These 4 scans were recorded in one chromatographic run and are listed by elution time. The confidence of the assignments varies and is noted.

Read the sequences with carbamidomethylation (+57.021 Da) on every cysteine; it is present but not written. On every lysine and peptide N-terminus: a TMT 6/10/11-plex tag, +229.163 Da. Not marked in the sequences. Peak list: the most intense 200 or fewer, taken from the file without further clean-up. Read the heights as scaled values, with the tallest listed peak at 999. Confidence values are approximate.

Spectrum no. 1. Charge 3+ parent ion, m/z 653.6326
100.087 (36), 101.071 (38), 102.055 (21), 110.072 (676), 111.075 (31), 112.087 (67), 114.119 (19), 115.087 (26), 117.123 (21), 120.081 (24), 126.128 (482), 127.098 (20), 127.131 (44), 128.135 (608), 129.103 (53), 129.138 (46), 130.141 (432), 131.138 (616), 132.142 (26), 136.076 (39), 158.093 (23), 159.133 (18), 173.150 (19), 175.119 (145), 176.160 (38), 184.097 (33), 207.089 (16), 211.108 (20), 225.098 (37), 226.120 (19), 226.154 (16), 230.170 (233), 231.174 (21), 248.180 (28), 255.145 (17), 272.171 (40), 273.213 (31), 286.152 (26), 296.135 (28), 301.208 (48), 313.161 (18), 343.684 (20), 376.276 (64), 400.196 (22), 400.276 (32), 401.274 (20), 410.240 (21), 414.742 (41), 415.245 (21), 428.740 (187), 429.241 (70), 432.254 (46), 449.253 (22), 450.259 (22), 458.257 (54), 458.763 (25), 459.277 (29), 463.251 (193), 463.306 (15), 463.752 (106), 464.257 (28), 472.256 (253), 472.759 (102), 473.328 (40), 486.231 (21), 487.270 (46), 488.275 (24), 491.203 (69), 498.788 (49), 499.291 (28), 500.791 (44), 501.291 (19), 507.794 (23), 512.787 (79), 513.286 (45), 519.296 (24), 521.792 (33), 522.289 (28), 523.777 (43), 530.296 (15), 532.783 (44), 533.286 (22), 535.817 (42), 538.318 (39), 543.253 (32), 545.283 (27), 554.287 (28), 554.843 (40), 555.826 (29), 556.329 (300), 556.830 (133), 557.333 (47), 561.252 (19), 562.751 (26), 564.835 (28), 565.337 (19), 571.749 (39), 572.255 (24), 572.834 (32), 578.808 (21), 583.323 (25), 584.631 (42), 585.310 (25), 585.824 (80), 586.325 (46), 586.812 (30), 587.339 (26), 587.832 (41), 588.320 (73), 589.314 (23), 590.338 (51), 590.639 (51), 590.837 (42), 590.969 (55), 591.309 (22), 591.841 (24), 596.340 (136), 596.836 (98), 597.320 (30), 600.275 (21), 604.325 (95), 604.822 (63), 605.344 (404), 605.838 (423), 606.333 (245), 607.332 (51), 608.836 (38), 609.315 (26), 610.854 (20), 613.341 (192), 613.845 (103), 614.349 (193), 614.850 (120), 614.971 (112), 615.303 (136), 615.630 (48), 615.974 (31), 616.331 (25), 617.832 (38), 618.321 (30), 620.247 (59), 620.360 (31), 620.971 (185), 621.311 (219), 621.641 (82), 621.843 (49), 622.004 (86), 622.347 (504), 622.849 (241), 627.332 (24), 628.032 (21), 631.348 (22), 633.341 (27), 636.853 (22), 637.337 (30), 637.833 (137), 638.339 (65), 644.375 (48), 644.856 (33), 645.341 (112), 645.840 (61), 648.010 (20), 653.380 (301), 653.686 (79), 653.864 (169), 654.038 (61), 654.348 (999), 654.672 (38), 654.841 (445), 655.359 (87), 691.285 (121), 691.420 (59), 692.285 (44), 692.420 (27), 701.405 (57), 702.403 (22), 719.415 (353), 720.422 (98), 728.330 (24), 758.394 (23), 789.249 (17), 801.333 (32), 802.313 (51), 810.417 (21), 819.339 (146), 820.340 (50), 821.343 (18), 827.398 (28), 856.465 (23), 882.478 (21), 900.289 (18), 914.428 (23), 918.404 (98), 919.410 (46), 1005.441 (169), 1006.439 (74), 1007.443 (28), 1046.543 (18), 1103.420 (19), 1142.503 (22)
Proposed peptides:
1. TSTSLHSVQAESCS[Phospho]R (prob. 0.55)
2. TSTSLHSVQAES[Phospho]CSR (prob. 0.45)
Species: Mus musculus
Fragment assignments for the leading candidate:
175.12 y1 +R
1103.42 y9
519.30 b3 +TST
606.33 b4 +S
719.42 b5 +L
856.47 b6 +H
428.74 b6++
472.26 b7++ +S
521.79 b8++ +V
585.82 b9++ +Q
158.09 y1-NH3
491.20 y4-H3PO4
620.25 y5-H3PO4
691.29 y6-H3PO4
819.34 y7-H3PO4
900.29 y7-NH3
918.40 y8-H3PO4
1005.44 y9-H3PO4
1142.50 y10-H3PO4
571.75 y10-H3PO4++
588.32 b4-H2O
701.41 b5-H2O
463.25 b7-H2O++
512.79 b8-H2O++
691.42 a5
620.97 prec-H3PO4+++
101.07 immonium Q
102.06 immonium E
110.07 immonium H
112.09 immonium R-NH3
230.17 intact tag
126.13 reporter ion
127.13 reporter ion
128.14 reporter ion
129.14 reporter ion
130.14 reporter ion
131.14 reporter ion
111.08 immonium H 13C
132.14 reporter ion 13C
231.17 intact tag 13C
429.24 b6++ 13C
463.75 b7-H2O++ 13C
464.26 b7-H2O++ 13C2
472.76 b7++ 13C
513.29 b8-H2O++ 13C
522.29 b8++ 13C
572.26 y10-H3PO4++ 13C
586.33 b9++ 13C
607.33 b4 13C
692.29 y6-H3PO4 13C
692.42 a5 13C
702.40 b5-H2O 13C
720.42 b5 13C
820.34 y7-H3PO4 13C
821.34 y7-H3PO4 13C2
919.41 y8-H3PO4 13C
1006.44 y9-H3PO4 13C
1007.44 y9-H3PO4 13C2

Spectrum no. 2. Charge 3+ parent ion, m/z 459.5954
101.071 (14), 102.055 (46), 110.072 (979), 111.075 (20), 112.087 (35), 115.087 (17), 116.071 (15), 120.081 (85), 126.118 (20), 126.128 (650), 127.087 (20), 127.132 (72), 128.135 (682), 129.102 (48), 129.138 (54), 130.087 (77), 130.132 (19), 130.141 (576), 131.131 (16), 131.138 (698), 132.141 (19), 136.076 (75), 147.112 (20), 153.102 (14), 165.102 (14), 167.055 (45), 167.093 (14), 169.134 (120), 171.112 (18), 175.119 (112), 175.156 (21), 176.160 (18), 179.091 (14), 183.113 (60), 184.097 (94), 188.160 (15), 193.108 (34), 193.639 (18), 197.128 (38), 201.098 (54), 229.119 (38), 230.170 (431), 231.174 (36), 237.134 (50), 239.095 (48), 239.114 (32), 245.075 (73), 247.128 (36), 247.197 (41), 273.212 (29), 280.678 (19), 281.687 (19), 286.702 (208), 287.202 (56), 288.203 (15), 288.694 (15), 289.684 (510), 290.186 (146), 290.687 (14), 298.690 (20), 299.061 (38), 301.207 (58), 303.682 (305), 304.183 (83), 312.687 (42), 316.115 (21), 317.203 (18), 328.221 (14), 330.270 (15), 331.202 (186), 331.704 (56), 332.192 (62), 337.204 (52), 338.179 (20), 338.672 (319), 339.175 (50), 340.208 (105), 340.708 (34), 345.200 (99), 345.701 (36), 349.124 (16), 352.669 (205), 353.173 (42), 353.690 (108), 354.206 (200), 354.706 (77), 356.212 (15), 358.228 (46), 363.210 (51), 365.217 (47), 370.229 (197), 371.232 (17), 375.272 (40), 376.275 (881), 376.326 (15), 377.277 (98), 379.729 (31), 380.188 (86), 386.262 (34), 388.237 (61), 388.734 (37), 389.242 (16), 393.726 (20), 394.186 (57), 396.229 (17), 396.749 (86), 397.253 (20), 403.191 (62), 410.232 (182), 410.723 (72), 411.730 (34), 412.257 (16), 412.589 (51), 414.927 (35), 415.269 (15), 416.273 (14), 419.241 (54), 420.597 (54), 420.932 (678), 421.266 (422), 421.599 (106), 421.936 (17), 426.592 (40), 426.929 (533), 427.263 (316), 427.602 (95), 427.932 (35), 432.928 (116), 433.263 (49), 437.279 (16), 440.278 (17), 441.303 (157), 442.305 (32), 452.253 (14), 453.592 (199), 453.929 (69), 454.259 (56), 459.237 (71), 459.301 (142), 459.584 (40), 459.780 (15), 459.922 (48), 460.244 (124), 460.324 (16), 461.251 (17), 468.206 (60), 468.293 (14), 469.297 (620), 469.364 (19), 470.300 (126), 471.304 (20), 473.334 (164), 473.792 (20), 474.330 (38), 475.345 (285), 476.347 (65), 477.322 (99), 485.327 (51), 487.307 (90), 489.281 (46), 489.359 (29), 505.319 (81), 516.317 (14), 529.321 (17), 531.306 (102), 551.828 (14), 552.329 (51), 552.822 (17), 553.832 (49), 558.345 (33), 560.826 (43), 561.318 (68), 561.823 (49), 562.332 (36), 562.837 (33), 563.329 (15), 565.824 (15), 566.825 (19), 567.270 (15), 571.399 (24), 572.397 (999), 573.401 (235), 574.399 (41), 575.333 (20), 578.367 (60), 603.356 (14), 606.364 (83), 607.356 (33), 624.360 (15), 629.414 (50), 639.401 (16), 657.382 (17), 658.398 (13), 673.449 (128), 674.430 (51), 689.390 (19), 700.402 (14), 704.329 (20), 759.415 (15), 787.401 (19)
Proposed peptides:
1. AS[Phospho]VHTPVK (prob. 0.99)
Modifications: phosphorylation on S2
Mass error: +1.0 ppm
Intensity explained: 52%
Bonds covered: 7 of 7
Species: Mus musculus
Residues the ladder does not order: none
Fragment assignments:
376.28 y1 +K
475.35 y2 +V
572.40 y3 +P
286.70 y3++
673.45 y4 +T
301.21 b1 +A
468.21 b2 +S[Phospho]
567.27 b3 +V
704.33 b4 +H
352.67 b4++
403.19 b5++ +T
328.22 y4-H2O++
396.75 y5-H2O++
370.23 b2-H3PO4
469.30 b3-H3PO4
303.68 b4-H3PO4++
354.21 b5-H3PO4++
394.19 b5-H2O++
273.21 a1
453.59 prec-H2O+++
169.13 PV-CO internal
197.13 PV internal
237.13 VH internal
239.11 HT internal
110.07 immonium H
230.17 intact tag
126.12 reporter ion
126.13 reporter ion
127.13 reporter ion
128.14 reporter ion
129.14 reporter ion
130.13 reporter ion
130.14 reporter ion
131.13 reporter ion
131.14 reporter ion
111.08 immonium H 13C
132.14 reporter ion 13C
231.17 intact tag 13C
287.20 y3++ 13C
304.18 b4-H3PO4++ 13C
353.17 b4++ 13C
354.71 b5-H3PO4++ 13C
371.23 b2-H3PO4 13C
377.28 y1 13C
397.25 y5-H2O++ 13C
453.93 prec-H2O+++ 13C
454.26 prec-H2O+++ 13C2
470.30 b3-H3PO4 13C
471.30 b3-H3PO4 13C2
476.35 y2 13C
573.40 y3 13C

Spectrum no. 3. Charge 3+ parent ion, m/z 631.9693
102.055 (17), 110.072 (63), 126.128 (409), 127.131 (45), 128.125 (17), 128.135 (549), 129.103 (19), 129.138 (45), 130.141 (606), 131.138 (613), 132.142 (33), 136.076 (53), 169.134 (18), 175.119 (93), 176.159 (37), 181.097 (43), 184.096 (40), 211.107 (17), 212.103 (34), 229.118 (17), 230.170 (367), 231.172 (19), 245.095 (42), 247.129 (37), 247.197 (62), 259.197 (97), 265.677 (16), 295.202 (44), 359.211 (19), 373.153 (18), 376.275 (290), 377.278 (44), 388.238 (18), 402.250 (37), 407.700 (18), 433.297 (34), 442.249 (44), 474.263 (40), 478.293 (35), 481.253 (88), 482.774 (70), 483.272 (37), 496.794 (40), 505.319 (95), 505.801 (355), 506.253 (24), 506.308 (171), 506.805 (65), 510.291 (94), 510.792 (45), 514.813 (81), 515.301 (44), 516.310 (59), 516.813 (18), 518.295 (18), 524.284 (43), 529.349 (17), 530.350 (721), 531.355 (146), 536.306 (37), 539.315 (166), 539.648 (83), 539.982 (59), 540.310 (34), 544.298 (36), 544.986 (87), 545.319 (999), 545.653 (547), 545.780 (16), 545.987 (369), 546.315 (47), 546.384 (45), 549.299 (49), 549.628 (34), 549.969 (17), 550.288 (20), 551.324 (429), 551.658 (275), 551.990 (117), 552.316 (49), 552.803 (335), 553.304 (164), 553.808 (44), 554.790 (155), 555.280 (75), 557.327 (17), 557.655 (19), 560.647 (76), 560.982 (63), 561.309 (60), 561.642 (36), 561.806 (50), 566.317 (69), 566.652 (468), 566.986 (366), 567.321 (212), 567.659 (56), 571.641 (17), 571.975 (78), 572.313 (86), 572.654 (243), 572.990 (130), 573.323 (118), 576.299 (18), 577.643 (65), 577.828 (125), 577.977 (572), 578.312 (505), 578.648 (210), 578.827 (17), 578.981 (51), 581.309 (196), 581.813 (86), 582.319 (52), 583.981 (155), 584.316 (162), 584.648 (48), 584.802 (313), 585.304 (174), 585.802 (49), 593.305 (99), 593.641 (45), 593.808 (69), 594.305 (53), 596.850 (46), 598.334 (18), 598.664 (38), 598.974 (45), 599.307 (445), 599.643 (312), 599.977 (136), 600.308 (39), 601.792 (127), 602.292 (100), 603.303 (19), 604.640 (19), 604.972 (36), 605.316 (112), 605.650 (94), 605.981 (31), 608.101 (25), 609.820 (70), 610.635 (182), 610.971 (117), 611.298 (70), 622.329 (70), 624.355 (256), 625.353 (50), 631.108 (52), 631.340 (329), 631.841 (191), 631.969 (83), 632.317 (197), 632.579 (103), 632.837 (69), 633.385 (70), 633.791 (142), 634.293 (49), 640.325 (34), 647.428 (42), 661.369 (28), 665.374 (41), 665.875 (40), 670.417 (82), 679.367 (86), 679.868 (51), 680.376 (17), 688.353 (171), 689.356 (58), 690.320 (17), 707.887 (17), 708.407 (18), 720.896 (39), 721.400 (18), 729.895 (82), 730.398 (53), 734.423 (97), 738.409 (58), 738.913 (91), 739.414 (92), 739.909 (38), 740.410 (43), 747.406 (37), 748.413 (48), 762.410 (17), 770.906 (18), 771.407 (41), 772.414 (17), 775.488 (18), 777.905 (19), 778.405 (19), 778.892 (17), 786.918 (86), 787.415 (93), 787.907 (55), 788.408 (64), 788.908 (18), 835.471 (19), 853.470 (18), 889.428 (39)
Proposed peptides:
1. M[Oxidation]ELS[Phospho]PSRAS[Phospho]PGK (prob. 0.95)
Modifications: oxidation on M1, phosphorylation on S4 and phosphorylation on S9
Mass error: -0.7 ppm
Intensity explained: 29%
Bonds covered: 5 of 11
Species: Mus musculus
Residues the ladder does not order: M1-E2, L3-S4, P5-S9
Fragment assignments:
376.28 y1 +K
433.30 y2 +G
530.35 y3 +P
265.68 y3++
554.79 y8++
506.25 b2 +M[Oxidation]E
505.80 y8-H3PO4++
545.78 y8-H2O++
442.25 b2-CH4SO
688.35 b4-H3PO4
550.29 b8-H3PO4++
633.79 b9-H3PO4++
599.31 prec-H3PO4+++
610.64 prec-CH4SO+++
631.97 prec+++
102.06 immonium E
230.17 intact tag
126.13 reporter ion
127.13 reporter ion
128.13 reporter ion
128.14 reporter ion
129.14 reporter ion
130.14 reporter ion
131.14 reporter ion
132.14 reporter ion 13C
231.17 intact tag 13C
377.28 y1 13C
531.36 y3 13C
599.64 prec-H3PO4+++ 13C
599.98 prec-H3PO4+++ 13C2
600.31 prec-H3PO4+++ 13C3
610.97 prec-CH4SO+++ 13C
634.29 b9-H3PO4++ 13C
689.36 b4-H3PO4 13C

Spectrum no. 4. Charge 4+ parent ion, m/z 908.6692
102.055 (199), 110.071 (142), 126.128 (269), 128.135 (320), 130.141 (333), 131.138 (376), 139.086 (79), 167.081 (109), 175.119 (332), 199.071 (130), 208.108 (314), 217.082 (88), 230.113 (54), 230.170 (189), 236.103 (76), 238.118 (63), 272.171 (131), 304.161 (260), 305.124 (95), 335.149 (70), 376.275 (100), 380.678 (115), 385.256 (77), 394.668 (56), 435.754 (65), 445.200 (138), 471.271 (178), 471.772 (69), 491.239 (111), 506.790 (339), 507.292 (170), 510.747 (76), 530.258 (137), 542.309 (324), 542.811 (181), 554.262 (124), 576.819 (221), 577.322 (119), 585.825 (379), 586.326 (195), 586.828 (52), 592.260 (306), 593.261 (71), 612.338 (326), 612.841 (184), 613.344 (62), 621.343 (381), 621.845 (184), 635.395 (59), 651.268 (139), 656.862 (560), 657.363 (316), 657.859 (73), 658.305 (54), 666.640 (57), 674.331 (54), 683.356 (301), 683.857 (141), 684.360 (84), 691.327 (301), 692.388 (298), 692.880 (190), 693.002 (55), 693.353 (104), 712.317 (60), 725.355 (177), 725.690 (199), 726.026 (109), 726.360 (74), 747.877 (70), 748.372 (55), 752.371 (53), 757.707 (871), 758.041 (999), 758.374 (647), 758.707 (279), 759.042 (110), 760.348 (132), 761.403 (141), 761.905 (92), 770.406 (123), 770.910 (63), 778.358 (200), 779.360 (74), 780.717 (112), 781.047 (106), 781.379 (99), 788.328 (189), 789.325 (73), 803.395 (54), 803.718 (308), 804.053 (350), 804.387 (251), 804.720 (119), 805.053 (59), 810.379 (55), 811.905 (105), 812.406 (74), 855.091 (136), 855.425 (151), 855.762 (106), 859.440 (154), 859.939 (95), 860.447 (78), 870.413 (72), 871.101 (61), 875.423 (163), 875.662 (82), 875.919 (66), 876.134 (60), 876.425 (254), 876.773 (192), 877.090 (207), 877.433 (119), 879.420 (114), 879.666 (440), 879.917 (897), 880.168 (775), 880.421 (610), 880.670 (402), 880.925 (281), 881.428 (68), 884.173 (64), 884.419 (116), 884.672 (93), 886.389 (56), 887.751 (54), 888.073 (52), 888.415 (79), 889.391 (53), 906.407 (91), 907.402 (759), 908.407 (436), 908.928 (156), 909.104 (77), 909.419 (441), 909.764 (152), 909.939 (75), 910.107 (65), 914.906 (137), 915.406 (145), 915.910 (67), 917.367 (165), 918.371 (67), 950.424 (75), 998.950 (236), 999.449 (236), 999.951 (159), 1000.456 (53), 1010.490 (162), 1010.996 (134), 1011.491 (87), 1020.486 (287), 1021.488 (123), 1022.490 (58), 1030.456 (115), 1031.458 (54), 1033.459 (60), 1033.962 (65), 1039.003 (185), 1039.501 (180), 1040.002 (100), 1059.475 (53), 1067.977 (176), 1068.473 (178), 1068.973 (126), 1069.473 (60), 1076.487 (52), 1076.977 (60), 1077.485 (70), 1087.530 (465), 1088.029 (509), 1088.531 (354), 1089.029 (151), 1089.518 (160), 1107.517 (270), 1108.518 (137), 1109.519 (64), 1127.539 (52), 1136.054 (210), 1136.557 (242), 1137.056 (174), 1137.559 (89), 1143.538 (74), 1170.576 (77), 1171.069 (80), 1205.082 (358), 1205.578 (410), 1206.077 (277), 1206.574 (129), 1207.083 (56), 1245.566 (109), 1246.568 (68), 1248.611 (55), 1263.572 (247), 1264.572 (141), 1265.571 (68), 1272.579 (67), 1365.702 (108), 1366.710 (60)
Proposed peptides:
1. CSDVSELSSS[Phospho]PPGPYHQEPYMSKPEER (prob. 0.90)
2. CSDVSELSS[Phospho]SPPGPYHQEPYMSKPEER (prob. 0.10)
Modifications: phosphorylation on S10
Mass error: +1.7 ppm
Intensity explained: 37%
Bonds covered: 15 of 26
Species: Mus musculus
Residues the ladder does not order: C1-D3, E6-L7, S9-S10, P14-H16, P19-K23, P24-E25
Fragment assignments for the leading candidate:
175.12 y1 +R
304.16 y2 +E
530.26 y4 +PE
1365.70 y9
683.36 y9++
747.88 y10++ +E
811.91 y11++ +Q
1010.49 y14++ +PYH
1039.00 y15++ +G
693.00 y15+++
1087.53 y16++ +P
725.36 y16+++
1136.05 y17++ +P
757.71 y17+++
592.26 b3 +CSD
691.33 b4 +V
778.36 b5 +S
1020.49 b7 +EL
1107.52 b8 +S
803.40 y11-NH3++
1127.54 y17-NH3++
1170.58 y18-H3PO4++
760.35 b5-H2O
889.39 b6-H2O
1263.57 b10-H3PO4
884.17 prec-H3PO4++++
102.06 immonium E
110.07 immonium H
230.17 intact tag
126.13 reporter ion
128.14 reporter ion
130.14 reporter ion
131.14 reporter ion
593.26 b3 13C
683.86 y9++ 13C
684.36 y9++ 13C2
725.69 y16+++ 13C
726.03 y16+++ 13C2
726.36 y16+++ 13C3
758.04 y17+++ 13C
758.37 y17+++ 13C2
758.71 y17+++ 13C3
779.36 b5 13C
812.41 y11++ 13C
884.42 prec-H3PO4++++ 13C
884.67 prec-H3PO4++++ 13C2
1011.00 y14++ 13C
1011.49 y14++ 13C2
1021.49 b7 13C
1022.49 b7 13C2
1039.50 y15++ 13C
1040.00 y15++ 13C2
1088.03 y16++ 13C
1088.53 y16++ 13C2
1089.03 y16++ 13C3
1108.52 b8 13C
1109.52 b8 13C2
1136.56 y17++ 13C
1137.06 y17++ 13C2
1137.56 y17++ 13C3
1171.07 y18-H3PO4++ 13C
1264.57 b10-H3PO4 13C
1265.57 b10-H3PO4 13C2
1366.71 y9 13C

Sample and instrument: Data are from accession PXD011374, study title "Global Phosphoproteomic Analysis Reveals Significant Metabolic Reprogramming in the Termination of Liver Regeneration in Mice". The specimen is from Mus musculus. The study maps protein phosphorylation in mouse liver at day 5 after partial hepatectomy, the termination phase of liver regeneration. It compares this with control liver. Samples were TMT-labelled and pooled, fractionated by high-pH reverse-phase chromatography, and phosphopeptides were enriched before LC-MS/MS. Liver lysed in 8 M urea, reduced, alkylated and trypsin-digested. Peptides TMT-labelled and pooled, fractionated by high-pH reverse-phase HPLC into 12 fractions, IMAC phosphopeptide enrichment, then LC-MS/MS on a Q Exactive Plus. The sample: material: liver; extract: phosphopeptides (IMAC enrichment). Protease: trypsin. Peptides were fragmented with HCD and the spectra were recorded on Q Exactive Plus.